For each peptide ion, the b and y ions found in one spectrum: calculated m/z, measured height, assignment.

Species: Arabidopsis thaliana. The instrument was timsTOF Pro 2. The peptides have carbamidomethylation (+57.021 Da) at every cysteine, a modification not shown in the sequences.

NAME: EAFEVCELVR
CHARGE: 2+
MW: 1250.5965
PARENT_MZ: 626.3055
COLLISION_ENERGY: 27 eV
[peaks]
mass: 477.198 | ab: 100 | ann: b4+
mass: 516.314 | ab: 72 | ann: y4+
mass: 576.266 | ab: 50 | ann: b5+
mass: 676.345 | ab: 57 | ann: y5+
mass: 775.413 | ab: 64 | ann: y6+
mass: 904.456 | ab: 52 | ann: y7+
mass: 1051.524 | ab: 41 | ann: y8+
$$$$

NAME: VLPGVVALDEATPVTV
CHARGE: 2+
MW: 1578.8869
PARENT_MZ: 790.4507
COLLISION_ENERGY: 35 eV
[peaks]
mass: 415.255 | ab: 96 | ann: y4+
mass: 466.302 | ab: 79 | ann: b5+
mass: 565.371 | ab: 52 | ann: b6+
mass: 636.408 | ab: 60 | ann: b7+
mass: 749.492 | ab: 67 | ann: b8+
mass: 993.562 | ab: 38 | ann: b10+
mass: 1015.531 | ab: 48 | ann: y10+
mass: 1064.599 | ab: 100 | ann: b11+
mass: 1114.599 | ab: 42 | ann: y11+
mass: 1165.646 | ab: 55 | ann: b12+
$$$$

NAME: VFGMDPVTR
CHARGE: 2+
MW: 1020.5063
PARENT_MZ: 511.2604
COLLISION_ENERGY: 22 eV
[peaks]
mass: 247.144 | ab: 92 | ann: b2+
mass: 304.166 | ab: 57 | ann: b3+
mass: 472.288 | ab: 64 | ann: y4+
mass: 550.233 | ab: 59 | ann: b5+
mass: 587.315 | ab: 56 | ann: y5+
mass: 718.355 | ab: 100 | ann: y6+
mass: 775.377 | ab: 56 | ann: y7+
mass: 922.445 | ab: 47 | ann: y8+
$$$$

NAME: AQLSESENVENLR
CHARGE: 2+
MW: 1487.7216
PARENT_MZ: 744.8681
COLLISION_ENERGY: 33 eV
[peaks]
mass: 400.219 | ab: 79 | ann: b4+
mass: 402.246 | ab: 100 | ann: y3+
mass: 630.357 | ab: 77 | ann: y5+
mass: 744.400 | ab: 93 | ann: y6+
mass: 745.336 | ab: 56 | ann: b7+
mass: 873.442 | ab: 49 | ann: y7+
mass: 960.474 | ab: 34 | ann: y8+
mass: 1089.517 | ab: 61 | ann: y9+
mass: 1176.549 | ab: 94 | ann: y10+
mass: 1289.633 | ab: 59 | ann: y11+
$$$$

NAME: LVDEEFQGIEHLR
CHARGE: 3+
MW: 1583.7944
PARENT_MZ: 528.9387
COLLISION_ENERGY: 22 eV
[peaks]
mass: 425.262 | ab: 52 | ann: y3+
mass: 500.272 | ab: 96 | ann: y8++
mass: 564.793 | ab: 91 | ann: y9++
mass: 629.315 | ab: 100 | ann: y10++
mass: 686.828 | ab: 72 | ann: y11++
mass: 724.410 | ab: 99 | ann: y6+
mass: 852.469 | ab: 68 | ann: y7+
mass: 999.537 | ab: 35 | ann: y8+
$$$$

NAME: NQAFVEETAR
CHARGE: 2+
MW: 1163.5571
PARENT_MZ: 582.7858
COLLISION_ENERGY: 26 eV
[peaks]
mass: 243.109 | ab: 100 | ann: b2+
mass: 314.146 | ab: 53 | ann: b3+
mass: 347.204 | ab: 39 | ann: y3+
mass: 461.214 | ab: 43 | ann: b4+
mass: 476.246 | ab: 66 | ann: y4+
mass: 605.289 | ab: 41 | ann: y5+
mass: 704.357 | ab: 62 | ann: y6+
mass: 851.426 | ab: 58 | ann: y7+
mass: 922.463 | ab: 35 | ann: y8+
$$$$

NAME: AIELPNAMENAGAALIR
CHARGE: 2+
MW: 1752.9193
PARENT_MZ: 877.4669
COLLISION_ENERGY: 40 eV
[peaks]
mass: 314.171 | ab: 88 | ann: b3+
mass: 427.255 | ab: 100 | ann: b4+
mass: 524.308 | ab: 59 | ann: b5+
mass: 600.383 | ab: 57 | ann: y6+
mass: 638.351 | ab: 76 | ann: b6+
mass: 671.420 | ab: 44 | ann: y7+
mass: 785.463 | ab: 13 | ann: y8+
mass: 914.505 | ab: 37 | ann: y9+
mass: 1045.546 | ab: 32 | ann: y10+
mass: 1116.583 | ab: 29 | ann: y11+
mass: 1154.551 | ab: 34 | ann: b11+
mass: 1230.626 | ab: 46 | ann: y12+
mass: 1327.679 | ab: 31 | ann: y13+
mass: 1353.647 | ab: 29 | ann: b14+
$$$$

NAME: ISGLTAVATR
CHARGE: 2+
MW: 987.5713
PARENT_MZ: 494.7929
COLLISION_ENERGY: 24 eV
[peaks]
mass: 258.145 | ab: 46 | ann: b3+
mass: 347.204 | ab: 39 | ann: y3+
mass: 446.272 | ab: 18 | ann: y4+
mass: 472.277 | ab: 29 | ann: b5+
mass: 618.357 | ab: 100 | ann: y6+
mass: 713.419 | ab: 10 | ann: b8+
mass: 731.441 | ab: 43 | ann: y7+
mass: 788.462 | ab: 67 | ann: y8+
mass: 875.495 | ab: 23 | ann: y9+
$$$$

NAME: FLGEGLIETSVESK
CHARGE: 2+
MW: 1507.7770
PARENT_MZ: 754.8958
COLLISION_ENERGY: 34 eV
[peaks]
mass: 261.160 | ab: 100 | ann: b2+
mass: 318.181 | ab: 59 | ann: b3+
mass: 363.187 | ab: 75 | ann: y3+
mass: 617.329 | ab: 78 | ann: b6+
mass: 650.336 | ab: 45 | ann: y6+
mass: 779.378 | ab: 62 | ann: y7+
mass: 892.462 | ab: 26 | ann: y8+
mass: 1005.546 | ab: 26 | ann: y9+
mass: 1062.568 | ab: 55 | ann: y10+
mass: 1146.604 | ab: 29 | ann: b11+
mass: 1248.632 | ab: 21 | ann: y12+
$$$$

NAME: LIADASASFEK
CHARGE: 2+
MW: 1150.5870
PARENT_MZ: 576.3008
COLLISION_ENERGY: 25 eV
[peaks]
mass: 510.256 | ab: 99 | ann: y4+
mass: 581.293 | ab: 81 | ann: y5+
mass: 668.325 | ab: 39 | ann: y6+
mass: 854.389 | ab: 40 | ann: y8+
mass: 925.426 | ab: 100 | ann: y9+
mass: 1038.510 | ab: 18 | ann: y10+
$$$$

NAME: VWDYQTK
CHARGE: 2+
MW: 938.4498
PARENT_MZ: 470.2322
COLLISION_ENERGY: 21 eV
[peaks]
mass: 376.219 | ab: 40 | ann: y3+
mass: 539.282 | ab: 52 | ann: y4+
mass: 564.245 | ab: 24 | ann: b4+
mass: 654.309 | ab: 100 | ann: y5+
mass: 692.304 | ab: 25 | ann: b5+
mass: 840.389 | ab: 92 | ann: y6+
$$$$

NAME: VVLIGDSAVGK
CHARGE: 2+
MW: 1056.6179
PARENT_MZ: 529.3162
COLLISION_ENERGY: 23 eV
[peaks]
mass: 312.228 | ab: 33 | ann: b3+
mass: 461.272 | ab: 36 | ann: y5+
mass: 576.299 | ab: 20 | ann: y6+
mass: 633.320 | ab: 48 | ann: y7+
mass: 746.404 | ab: 45 | ann: y8+
mass: 859.488 | ab: 100 | ann: y9+
mass: 958.557 | ab: 14 | ann: y10+
$$$$

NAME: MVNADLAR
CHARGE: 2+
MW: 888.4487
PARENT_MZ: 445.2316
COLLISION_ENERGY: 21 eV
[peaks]
mass: 231.116 | ab: 38 | ann: b2+
mass: 345.159 | ab: 28 | ann: b3+
mass: 359.240 | ab: 45 | ann: y3+
mass: 474.267 | ab: 29 | ann: y4+
mass: 545.304 | ab: 69 | ann: y5+
mass: 644.307 | ab: 41 | ann: b6+
mass: 659.347 | ab: 100 | ann: y6+
mass: 758.416 | ab: 19 | ann: y7+
$$$$

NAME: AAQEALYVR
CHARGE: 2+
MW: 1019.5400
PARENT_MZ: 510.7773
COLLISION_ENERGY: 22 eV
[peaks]
mass: 400.183 | ab: 51 | ann: b4+
mass: 437.251 | ab: 59 | ann: y3+
mass: 471.220 | ab: 42 | ann: b5+
mass: 550.335 | ab: 69 | ann: y4+
mass: 621.372 | ab: 100 | ann: y5+
mass: 747.367 | ab: 30 | ann: b7+
mass: 750.414 | ab: 88 | ann: y6+
mass: 878.473 | ab: 58 | ann: y7+
mass: 949.510 | ab: 4 | ann: y8+
$$$$